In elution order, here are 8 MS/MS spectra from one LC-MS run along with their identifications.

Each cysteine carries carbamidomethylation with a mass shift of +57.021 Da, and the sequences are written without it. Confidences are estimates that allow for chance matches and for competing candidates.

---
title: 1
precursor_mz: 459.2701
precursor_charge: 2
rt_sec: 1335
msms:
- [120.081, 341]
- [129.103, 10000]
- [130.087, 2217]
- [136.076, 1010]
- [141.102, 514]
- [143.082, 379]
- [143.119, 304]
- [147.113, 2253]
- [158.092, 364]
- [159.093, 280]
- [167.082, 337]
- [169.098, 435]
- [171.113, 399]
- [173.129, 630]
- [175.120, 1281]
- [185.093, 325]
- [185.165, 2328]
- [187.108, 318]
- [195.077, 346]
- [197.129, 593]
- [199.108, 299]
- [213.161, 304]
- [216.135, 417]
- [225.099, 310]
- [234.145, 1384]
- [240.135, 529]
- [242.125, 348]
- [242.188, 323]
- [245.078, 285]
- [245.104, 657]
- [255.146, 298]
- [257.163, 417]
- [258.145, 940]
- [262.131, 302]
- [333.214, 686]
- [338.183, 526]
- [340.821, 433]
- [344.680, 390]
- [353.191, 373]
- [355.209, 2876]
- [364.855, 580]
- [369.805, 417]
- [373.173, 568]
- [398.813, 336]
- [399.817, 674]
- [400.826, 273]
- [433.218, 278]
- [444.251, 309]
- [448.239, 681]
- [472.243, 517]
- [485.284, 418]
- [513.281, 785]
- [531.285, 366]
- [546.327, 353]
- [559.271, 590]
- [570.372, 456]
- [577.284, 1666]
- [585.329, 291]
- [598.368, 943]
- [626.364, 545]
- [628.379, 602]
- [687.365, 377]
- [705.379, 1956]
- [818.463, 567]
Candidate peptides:
1. VLKEDVSK (99%)
Peaks accounted for:
- 147.113: y1
- 234.145: y2
- 333.214: y3
- 448.239: y4
- 577.284: y5
- 705.379: y6
- 353.191: y6++
- 818.463: y7
- 213.161: b2
- 585.329: b5
- 129.103: y1-H2O
- 130.087: y1-NH3
- 216.135: y2-H2O
- 559.271: y5-H2O
- 687.365: y6-H2O
- 344.680: y6-NH3++
- 185.165: a2
- 373.173: internal KED
- 472.243: internal KEDV

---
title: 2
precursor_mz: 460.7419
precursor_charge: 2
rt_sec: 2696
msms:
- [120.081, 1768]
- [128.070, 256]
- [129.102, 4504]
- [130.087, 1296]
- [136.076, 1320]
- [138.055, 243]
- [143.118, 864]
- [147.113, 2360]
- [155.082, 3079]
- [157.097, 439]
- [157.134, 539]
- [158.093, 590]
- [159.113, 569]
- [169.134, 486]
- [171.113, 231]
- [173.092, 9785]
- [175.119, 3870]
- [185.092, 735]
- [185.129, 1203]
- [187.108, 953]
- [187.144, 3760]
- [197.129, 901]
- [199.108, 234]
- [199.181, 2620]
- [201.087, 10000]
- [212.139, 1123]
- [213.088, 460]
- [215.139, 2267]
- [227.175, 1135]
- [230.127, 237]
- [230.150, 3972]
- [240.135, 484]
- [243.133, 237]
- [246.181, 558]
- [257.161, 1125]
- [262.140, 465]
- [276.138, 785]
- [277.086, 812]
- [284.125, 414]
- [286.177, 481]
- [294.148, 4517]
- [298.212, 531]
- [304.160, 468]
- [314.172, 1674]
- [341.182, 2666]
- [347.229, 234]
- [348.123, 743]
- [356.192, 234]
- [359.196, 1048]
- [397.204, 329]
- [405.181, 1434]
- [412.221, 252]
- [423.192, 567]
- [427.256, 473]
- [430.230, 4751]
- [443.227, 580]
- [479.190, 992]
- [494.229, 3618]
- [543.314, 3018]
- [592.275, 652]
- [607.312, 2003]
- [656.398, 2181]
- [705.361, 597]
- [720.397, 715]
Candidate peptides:
1. AEIIAEM[+15.9949]K (99%)
Peaks accounted for:
- 147.113: y1
- 294.148: y2
- 423.192: y3
- 494.229: y4
- 607.312: y5
- 304.160: y5++
- 720.397: y6
- 201.087: b2
- 314.172: b3
- 427.256: b4
- 129.102: y1-H2O
- 130.087: y1-NH3
- 230.150: y2-CH4SO
- 276.138: y2-H2O
- 359.196: y3-CH4SO
- 405.181: y3-H2O
- 430.230: y4-CH4SO
- 543.314: y5-CH4SO
- 656.398: y6-CH4SO
- 173.092: a2
- 286.177: a3
- 298.212: internal IIA
- 348.123: internal AEM[+15.9949]

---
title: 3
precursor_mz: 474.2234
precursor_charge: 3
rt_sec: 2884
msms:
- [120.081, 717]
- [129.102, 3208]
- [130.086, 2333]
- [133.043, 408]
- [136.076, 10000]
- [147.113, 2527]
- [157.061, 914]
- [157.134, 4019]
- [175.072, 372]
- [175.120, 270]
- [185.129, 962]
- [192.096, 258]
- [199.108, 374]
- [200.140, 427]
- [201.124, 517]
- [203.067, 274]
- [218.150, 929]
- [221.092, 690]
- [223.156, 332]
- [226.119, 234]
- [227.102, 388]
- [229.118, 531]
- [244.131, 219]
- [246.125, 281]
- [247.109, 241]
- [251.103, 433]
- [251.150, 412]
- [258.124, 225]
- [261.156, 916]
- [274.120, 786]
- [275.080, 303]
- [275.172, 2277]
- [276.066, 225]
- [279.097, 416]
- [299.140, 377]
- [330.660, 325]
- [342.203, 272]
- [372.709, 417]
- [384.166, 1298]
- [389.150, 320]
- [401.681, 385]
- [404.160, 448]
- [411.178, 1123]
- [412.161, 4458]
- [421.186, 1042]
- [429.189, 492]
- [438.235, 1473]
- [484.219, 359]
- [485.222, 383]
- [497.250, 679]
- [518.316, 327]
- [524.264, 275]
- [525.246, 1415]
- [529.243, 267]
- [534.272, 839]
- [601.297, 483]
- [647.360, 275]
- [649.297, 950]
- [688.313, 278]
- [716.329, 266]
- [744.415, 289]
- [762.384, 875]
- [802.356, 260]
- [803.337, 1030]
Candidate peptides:
1. QYHLYDYYGAK (99%)
Peaks accounted for:
- 147.113: y1
- 218.150: y2
- 275.172: y3
- 438.235: y4
- 601.297: y5
- 716.329: y6
- 429.189: b3
- 129.102: y1-H2O
- 130.086: y1-NH3
- 200.140: y2-H2O
- 201.124: y2-NH3
- 274.120: b2-H2O
- 411.178: b3-H2O
- 412.161: b3-NH3
- 524.264: b4-H2O
- 525.246: b4-NH3
- 688.313: b5-NH3
- 802.356: b6-H2O
- 803.337: b6-NH3
- 401.681: b6-H2O++
- 221.092: internal YG
- 223.156: internal HL-CO
- 251.103: internal YD-CO
- 251.150: internal HL
- 279.097: internal YD
- 529.243: internal HLYD
- 136.076: Y immonium

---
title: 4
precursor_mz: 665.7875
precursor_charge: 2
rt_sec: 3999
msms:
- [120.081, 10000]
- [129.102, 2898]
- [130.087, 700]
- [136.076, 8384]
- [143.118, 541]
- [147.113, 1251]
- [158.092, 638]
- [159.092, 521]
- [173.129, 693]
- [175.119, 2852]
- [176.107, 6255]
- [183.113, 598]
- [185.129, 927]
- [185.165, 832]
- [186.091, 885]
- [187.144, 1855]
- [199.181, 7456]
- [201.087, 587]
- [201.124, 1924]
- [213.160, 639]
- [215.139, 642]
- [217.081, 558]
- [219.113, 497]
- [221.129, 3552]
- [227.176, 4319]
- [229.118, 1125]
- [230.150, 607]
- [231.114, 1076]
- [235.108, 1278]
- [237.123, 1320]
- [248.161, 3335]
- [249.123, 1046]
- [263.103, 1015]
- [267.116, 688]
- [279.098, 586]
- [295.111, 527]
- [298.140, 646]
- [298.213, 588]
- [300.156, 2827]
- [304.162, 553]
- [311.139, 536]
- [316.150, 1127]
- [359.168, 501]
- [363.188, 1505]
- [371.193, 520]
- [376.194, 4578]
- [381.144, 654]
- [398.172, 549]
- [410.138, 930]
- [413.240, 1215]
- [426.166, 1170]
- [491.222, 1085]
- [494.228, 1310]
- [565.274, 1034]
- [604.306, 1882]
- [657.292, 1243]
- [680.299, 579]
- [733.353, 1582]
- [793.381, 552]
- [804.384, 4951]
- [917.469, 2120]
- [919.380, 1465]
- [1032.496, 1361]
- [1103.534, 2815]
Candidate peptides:
1. FTYDFYMDTK (99%)
Peaks accounted for:
- 147.113: y1
- 248.161: y2
- 363.188: y3
- 494.228: y4
- 657.292: y5
- 919.380: y7
- 249.123: b2
- 129.102: y1-H2O
- 130.087: y1-NH3
- 230.150: y2-H2O
- 231.114: b2-H2O
- 221.129: a2
- 410.138: internal YMD
- 426.166: internal YDF
- 120.081: F immonium
- 136.076: Y immonium

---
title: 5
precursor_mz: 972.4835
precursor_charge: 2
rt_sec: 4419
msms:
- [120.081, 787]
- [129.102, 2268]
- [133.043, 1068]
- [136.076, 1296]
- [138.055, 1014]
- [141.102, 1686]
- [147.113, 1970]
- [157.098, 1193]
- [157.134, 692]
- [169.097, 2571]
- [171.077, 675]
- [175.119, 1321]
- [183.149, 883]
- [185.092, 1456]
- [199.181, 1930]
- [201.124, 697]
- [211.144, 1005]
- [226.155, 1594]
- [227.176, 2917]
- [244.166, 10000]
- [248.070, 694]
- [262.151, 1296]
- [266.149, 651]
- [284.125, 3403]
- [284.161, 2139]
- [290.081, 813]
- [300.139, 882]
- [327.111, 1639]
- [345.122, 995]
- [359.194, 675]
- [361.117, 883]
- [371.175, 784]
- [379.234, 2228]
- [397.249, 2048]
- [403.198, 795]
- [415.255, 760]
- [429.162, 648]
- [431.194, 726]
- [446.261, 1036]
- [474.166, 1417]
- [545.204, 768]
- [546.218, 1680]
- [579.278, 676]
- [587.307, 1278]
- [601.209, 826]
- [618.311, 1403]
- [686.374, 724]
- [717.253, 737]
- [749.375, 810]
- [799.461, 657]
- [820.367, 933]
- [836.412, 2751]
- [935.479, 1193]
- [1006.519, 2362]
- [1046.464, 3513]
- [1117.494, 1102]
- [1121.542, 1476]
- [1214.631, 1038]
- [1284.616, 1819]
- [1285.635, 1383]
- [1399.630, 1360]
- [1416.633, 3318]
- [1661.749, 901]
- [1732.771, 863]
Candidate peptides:
1. LLTSIPAMAPESDGDGELK (99%)
Peaks accounted for:
- 147.113: y1
- 446.261: y4
- 618.311: y6
- 820.367: y8
- 1046.464: y10
- 1117.494: y11
- 1416.633: y14
- 227.176: b2
- 415.255: b4
- 129.102: y1-H2O
- 397.249: b4-H2O
- 199.181: a2
- 300.139: internal PAM
- 371.175: internal PAMA
- 429.162: internal PESD
- 601.209: internal PESDGD
Looks chimeric with: LAPSCEAGDELLVEVDPK (2+, m/z 971.48): y2 244.166, y3 359.194, y5 587.307, y6 686.374, y7 799.461

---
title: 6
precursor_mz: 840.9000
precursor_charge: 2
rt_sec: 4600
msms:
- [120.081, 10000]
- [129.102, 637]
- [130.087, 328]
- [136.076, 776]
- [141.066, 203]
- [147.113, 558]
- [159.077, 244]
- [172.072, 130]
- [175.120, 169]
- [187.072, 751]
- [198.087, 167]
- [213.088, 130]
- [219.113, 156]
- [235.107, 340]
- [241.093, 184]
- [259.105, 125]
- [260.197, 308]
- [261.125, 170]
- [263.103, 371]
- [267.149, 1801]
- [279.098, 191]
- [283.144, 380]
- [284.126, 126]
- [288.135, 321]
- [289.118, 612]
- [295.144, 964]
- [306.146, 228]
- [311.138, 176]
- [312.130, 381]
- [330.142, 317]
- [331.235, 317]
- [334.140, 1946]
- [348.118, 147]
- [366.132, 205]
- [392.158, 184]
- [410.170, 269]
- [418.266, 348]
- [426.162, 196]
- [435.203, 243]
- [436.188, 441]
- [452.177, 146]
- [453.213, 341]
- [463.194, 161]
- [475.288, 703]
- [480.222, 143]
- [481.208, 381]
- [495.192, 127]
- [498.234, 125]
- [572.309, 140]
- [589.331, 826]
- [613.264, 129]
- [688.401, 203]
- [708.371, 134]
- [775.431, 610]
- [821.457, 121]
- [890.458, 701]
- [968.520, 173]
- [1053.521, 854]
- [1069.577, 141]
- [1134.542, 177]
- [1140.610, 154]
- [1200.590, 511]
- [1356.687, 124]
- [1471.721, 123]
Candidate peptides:
1. ADFFFYDSVNGSAIK (99%)
Peaks accounted for:
- 147.113: y1
- 260.197: y2
- 331.235: y3
- 418.266: y4
- 475.288: y5
- 589.331: y6
- 688.401: y7
- 775.431: y8
- 890.458: y9
- 1053.521: y10
- 1200.590: y11
- 187.072: b2
- 334.140: b3
- 481.208: b4
- 129.102: y1-H2O
- 130.087: y1-NH3
- 572.309: y6-NH3
- 463.194: b4-H2O
- 159.077: a2
- 306.146: a3
- 453.213: a4
- 172.072: internal NG
- 235.107: internal DF-CO
- 241.093: internal NGS-H2O
- 259.105: internal NGS
- 263.103: internal DF
- 267.149: internal FF-CO
- 279.098: internal YD
- 283.144: internal FY-CO
- 295.144: internal FF
- 311.138: internal FY
- 330.142: internal NGSA
- 348.118: internal YDS-H2O
- 366.132: internal YDS
- 410.170: internal DFF
- 120.081: F immonium
- 136.076: Y immonium

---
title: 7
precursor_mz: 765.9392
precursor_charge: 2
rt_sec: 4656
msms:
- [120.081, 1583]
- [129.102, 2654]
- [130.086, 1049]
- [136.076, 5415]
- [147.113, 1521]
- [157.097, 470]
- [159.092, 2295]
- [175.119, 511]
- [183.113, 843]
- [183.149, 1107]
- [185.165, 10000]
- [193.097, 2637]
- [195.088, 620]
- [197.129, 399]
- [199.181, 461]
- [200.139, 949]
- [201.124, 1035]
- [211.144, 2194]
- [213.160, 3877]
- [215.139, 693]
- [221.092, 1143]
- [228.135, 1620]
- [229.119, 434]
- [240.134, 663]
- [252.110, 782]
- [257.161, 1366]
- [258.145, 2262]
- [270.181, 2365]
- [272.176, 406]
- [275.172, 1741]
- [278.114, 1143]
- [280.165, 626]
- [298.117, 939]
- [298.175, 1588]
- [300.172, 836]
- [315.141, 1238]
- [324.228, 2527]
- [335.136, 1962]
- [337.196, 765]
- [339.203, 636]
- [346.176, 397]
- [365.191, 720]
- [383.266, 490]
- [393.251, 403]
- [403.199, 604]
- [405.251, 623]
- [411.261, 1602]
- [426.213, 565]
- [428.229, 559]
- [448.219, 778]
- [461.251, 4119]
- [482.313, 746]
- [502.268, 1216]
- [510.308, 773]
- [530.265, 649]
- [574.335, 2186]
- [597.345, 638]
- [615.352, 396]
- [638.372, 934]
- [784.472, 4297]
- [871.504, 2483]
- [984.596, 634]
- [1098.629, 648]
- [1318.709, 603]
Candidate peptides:
1. LVGYNLSPLLWQK (99%)
Peaks accounted for:
- 147.113: y1
- 275.172: y2
- 461.251: y3
- 574.335: y4
- 784.472: y6
- 871.504: y7
- 984.596: y8
- 1098.629: y9
- 1318.709: y11
- 213.160: b2
- 270.181: b3
- 129.102: y1-H2O
- 130.086: y1-NH3
- 257.161: y2-H2O
- 258.145: y2-NH3
- 530.265: b5-NH3
- 185.165: a2
- 157.097: internal VG
- 183.113: internal LS-H2O
- 183.149: internal PL-CO
- 193.097: internal GY-CO
- 200.139: internal NL-CO
- 201.124: internal LS
- 211.144: internal PL
- 221.092: internal GY
- 228.135: internal NL
- 272.176: internal LW-CO
- 278.114: internal YN
- 280.165: internal LSP-H2O
- 298.175: internal LSP
- 300.172: internal LW
- 324.228: internal PLL
- 335.136: internal GYN
- 411.261: internal LSPL
- 428.229: internal LWQ
- 448.219: internal GYNL
- 510.308: internal PLLW
- 136.076: Y immonium
- 159.092: W immonium

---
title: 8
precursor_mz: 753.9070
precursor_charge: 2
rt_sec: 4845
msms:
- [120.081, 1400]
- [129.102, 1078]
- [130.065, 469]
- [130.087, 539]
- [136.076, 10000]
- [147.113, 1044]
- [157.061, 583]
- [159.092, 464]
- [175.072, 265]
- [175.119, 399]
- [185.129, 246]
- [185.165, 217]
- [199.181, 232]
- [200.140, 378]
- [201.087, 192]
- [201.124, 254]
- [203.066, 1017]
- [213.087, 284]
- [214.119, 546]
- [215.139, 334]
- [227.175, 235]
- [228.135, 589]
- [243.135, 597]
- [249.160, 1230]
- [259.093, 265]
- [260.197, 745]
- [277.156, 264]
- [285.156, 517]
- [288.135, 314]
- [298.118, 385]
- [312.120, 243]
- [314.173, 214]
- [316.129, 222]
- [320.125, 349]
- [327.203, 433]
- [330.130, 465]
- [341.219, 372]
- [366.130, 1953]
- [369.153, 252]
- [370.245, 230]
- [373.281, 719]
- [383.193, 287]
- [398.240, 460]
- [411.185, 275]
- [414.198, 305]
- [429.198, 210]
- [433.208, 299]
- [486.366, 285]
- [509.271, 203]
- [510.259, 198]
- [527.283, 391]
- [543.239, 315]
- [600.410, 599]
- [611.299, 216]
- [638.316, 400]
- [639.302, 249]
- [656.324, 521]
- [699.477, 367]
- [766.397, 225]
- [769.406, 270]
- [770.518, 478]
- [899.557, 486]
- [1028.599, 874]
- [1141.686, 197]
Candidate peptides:
1. SDYIEEAVNIILK (99%)
Peaks accounted for:
- 147.113: y1
- 260.197: y2
- 373.281: y3
- 486.366: y4
- 600.410: y5
- 699.477: y6
- 770.518: y7
- 899.557: y8
- 1028.599: y9
- 1141.686: y10
- 203.066: b2
- 366.130: b3
- 129.102: y1-H2O
- 130.087: y1-NH3
- 175.072: a2
- 199.181: internal II-CO
- 200.140: internal NI-CO
- 201.087: internal EA
- 214.119: internal VN
- 215.139: internal IE-CO
- 227.175: internal II
- 228.135: internal NI
- 243.135: internal IE
- 249.160: internal YI-CO
- 259.093: internal EE
- 277.156: internal YI
- 285.156: internal AVN
- 312.120: internal EEA-H2O
- 327.203: internal VNI
- 330.130: internal EEA
- 341.219: internal NII
- 398.240: internal AVNI
- 414.198: internal EAVN
- 429.198: internal EEAV
- 136.076: Y immonium

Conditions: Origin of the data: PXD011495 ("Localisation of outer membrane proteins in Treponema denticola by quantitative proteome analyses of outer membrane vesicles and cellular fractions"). The sample was obtained from Treponema denticola ATCC 35405. Label-free proteomics of Treponema denticola outer membrane vesicles and cellular fractions to localise outer membrane proteins and lipoproteins. Whole cell samples are compared with other fractions across replicates. Sample details: strain: ATCC 35405. Protein digestion was performed with trypsin. Data were collected with HCD fragmentation on Q Exactive.